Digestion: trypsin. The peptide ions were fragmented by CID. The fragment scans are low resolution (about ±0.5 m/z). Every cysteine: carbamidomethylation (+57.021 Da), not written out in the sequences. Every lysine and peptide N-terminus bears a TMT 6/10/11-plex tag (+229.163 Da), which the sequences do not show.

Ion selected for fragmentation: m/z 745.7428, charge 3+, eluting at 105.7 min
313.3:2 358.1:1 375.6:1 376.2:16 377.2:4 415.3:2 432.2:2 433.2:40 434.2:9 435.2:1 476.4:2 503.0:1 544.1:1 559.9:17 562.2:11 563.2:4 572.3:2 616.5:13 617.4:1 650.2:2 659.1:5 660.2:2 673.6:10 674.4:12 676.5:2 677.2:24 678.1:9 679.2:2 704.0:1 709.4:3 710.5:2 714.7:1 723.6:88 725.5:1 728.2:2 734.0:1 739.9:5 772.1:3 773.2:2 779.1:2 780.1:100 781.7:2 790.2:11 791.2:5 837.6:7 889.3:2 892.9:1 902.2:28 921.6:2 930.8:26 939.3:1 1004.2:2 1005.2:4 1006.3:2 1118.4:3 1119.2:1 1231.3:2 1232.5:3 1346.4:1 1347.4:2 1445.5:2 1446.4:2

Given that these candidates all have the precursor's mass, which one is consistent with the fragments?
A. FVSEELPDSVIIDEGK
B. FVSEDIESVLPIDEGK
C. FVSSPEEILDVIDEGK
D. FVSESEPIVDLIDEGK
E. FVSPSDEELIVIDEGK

Choice C, FVSSPEEILDVIDEGK.

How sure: 0.99
Annotation: y1 376.2, b1 377.2, y2-18 415.3, y2 433.2, y2 M+1 434.2, b8^2 559.9, y3 562.2, b9^2 616.5, b4 650.2, b10^2 673.6, y4 677.2, y4 M+1 678.1, b11^2 723.6, precursor-18^3 739.9, b12^2 780.1, y5 790.2, y5 M+1 791.2, b13^2 837.6, b14^2 902.2, b15^2 930.8, b8 1118.4, b8 M+1 1119.2